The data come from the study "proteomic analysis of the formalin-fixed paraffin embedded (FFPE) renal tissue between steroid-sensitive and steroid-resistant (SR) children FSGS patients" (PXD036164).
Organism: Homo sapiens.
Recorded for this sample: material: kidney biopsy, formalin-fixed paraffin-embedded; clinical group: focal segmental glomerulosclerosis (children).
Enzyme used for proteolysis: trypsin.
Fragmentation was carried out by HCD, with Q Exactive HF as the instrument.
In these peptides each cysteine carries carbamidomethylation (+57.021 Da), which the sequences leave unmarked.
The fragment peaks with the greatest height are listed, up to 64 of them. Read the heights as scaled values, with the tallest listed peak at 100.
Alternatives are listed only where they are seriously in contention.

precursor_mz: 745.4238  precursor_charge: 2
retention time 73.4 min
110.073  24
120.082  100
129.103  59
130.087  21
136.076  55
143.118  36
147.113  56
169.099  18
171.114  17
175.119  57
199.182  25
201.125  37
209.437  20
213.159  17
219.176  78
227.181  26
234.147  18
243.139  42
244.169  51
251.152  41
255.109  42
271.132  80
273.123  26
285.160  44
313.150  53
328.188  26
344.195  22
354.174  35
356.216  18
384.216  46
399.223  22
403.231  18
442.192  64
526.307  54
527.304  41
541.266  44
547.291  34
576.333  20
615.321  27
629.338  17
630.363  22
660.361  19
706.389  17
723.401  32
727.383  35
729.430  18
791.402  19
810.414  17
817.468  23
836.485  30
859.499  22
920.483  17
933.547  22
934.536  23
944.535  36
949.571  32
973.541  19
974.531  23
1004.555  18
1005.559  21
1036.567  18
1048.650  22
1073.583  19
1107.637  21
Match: (fo)-GNLEVLLFTIQSK
Estimated confidence: fairly high, 90%
Mods: formylation on the N-terminus | Formula: C68H112N16O21 | Intensity explained: 31% | Neutral mass: 1488.833 Da
Fragment matches: 120.08 -> F immonium; 129.10 -> y1-18; 130.09 -> y1-17; 147.11 -> y1; 234.15 -> y2; 285.16 -> a3; 313.15 -> b3; 344.20 -> y3-18; 442.19 -> b4; 541.27 -> b5; 576.33 -> y5; 706.39 -> y6-17; 723.40 -> y6; 836.49 -> y7; 949.57 -> y8; 1048.65 -> y9